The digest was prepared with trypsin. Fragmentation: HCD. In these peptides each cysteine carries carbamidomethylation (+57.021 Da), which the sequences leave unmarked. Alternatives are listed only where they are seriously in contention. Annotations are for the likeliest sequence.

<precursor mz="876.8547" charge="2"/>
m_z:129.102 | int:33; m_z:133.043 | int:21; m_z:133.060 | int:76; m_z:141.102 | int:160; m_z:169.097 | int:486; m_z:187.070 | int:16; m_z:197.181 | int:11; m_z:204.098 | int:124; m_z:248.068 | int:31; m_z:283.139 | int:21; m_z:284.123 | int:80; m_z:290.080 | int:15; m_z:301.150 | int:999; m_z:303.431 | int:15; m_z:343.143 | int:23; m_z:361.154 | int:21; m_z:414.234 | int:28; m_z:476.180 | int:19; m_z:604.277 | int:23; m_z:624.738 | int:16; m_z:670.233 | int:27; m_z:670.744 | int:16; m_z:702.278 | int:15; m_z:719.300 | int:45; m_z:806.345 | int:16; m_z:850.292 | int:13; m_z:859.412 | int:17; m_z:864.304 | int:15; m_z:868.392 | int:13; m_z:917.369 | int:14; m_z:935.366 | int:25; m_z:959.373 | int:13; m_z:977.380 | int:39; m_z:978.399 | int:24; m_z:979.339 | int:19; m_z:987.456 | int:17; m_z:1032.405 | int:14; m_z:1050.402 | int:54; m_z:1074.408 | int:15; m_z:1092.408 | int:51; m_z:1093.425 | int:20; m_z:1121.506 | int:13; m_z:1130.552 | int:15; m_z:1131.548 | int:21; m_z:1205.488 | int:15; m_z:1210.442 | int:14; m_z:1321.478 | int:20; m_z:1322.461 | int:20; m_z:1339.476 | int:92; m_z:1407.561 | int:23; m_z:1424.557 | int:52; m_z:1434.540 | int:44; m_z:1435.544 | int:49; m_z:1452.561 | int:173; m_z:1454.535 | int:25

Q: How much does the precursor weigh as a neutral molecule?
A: Multiplying (m/z − 1.00728) by 2 gives a neutral mass of 1751.695 Da.

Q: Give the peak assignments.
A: {"y1": 133.06, "y2": 204.10, "y3": 301.15, "y4": 414.23, "b2": 248.07, "b3": 361.15, "b4": 476.18, "b5": 604.28, "b6": 719.30, "b8": 935.37, "b9": 1050.40, "b10": 1210.44, "b11": 1339.48, "b12": 1452.56, "y2-NH3": 187.07, "y3-H2O": 283.14, "y3-NH3": 284.12, "b3-H2O": 343.14, "b6-NH3": 702.28, "b8-H2O": 917.37, "b11-H2O": 1321.48, "b11-NH3": 1322.46, "b12-H2O": 1434.54, "b12-NH3": 1435.54, "a1": 133.04, "a12": 1424.56, "PA-CO internal": 141.10, "PA internal": 169.10, "CE internal": 290.08}

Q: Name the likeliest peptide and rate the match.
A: {"CSIDKDSEDCEIPAN": "99%"}

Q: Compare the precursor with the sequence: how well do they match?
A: Expected m/z 876.8562; deviation -1.7 ppm.

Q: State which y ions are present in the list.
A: y1, y2, y3 and y4.